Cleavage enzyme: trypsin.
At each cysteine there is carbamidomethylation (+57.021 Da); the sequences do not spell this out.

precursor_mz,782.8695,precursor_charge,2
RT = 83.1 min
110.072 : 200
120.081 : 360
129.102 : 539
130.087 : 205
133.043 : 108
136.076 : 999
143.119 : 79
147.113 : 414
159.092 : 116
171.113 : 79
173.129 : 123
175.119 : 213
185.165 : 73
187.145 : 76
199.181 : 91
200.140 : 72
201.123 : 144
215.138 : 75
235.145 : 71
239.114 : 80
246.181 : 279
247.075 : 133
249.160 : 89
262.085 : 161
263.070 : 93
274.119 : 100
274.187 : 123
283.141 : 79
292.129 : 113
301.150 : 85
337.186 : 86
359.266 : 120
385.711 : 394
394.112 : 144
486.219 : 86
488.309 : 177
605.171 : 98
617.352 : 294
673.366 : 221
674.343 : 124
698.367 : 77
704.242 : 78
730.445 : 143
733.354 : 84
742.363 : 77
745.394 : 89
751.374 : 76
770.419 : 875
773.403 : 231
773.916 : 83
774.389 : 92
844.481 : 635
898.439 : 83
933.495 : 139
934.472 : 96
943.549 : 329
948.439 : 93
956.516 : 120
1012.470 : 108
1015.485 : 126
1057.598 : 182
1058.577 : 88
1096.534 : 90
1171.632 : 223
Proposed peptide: MDM[Oxidation]NNVNIEEIVK (favoured); else M[Oxidation]DMNNVNIEEIVK (outside chance)
The peaks do not settle the modification site.
Peaks accounted for for the first candidate:
129.102 y1-H2O
130.087 y1-NH3
147.113 y1
246.181 y2
247.075 b2
359.266 y3
394.112 b3
486.219 int(NIEE)
488.309 y4
605.171 b5-NH3
617.352 y5
704.242 b6-NH3
730.445 y6
844.481 y7
943.549 y8
1057.598 y9
1171.632 y10